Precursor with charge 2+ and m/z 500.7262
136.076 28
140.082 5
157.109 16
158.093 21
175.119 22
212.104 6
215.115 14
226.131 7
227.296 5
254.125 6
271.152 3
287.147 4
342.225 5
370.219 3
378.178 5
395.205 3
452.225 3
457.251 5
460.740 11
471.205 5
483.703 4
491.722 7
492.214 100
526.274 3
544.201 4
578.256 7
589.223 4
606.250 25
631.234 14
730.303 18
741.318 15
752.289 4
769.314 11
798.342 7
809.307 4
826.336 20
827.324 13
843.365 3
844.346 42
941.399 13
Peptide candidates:
- RNVSC(+45.99)YGR (very high)
Modified residues: methylthio (MMTS) blocking on C5; Error: -0.0 ppm; Explained intensity: 86%; Backbone bonds with an ion: 7 of 7; Neutral mass: 999.438 Da
Peak identities:
136.076 28 Y immonium
140.082 5 unknown
157.109 16 y1-H2O
158.093 21 y1-NH3
175.119 22 y1
212.104 6 unknown
215.115 14 y2-NH3
226.131 7 unknown
227.296 5 unknown
254.125 6 b2-NH3
271.152 3 b2
287.147 4 unknown
342.225 5 a3
370.219 3 b3
378.178 5 y3-NH3
395.205 3 y3
452.225 3 unknown
457.251 5 b4
460.740 11 unknown
471.205 5 unknown
483.703 4 unknown
491.722 7 prec-H2O++
492.214 100 prec-NH3++
526.274 3 unknown
544.201 4 y4
578.256 7 a5
589.223 4 b5-NH3
606.250 25 b5
631.234 14 y5
730.303 18 y6
741.318 15 a6
752.289 4 b6-NH3
769.314 11 b6
798.342 7 a7
809.307 4 b7-NH3
826.336 20 b7
827.324 13 y7-NH3
843.365 3 unknown
844.346 42 y7
941.399 13 unknown

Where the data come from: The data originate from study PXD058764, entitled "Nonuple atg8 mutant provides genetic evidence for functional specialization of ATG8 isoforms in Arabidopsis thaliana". Species: Arabidopsis thaliana. Seedlings in ½ MS or nitrogen-free ½ MS overnight, 50 µM biotin 1 h; streptavidin pull-down, on-bead trypsin digestion; nanoLC C18 120 min gradient, Orbitrap Exploris 480 DDA with FAIMS (CV −45/−60/−75 V). Conditions of this sample: strain: Col-0; material: seedlings, 7-day-old; extract: streptavidin pull-down of biotinylated proteins, on-bead trypsin digest. The peptides come from proteins digested with trypsin. Recorded with HCD fragmentation (instrument: Orbitrap Exploris 480).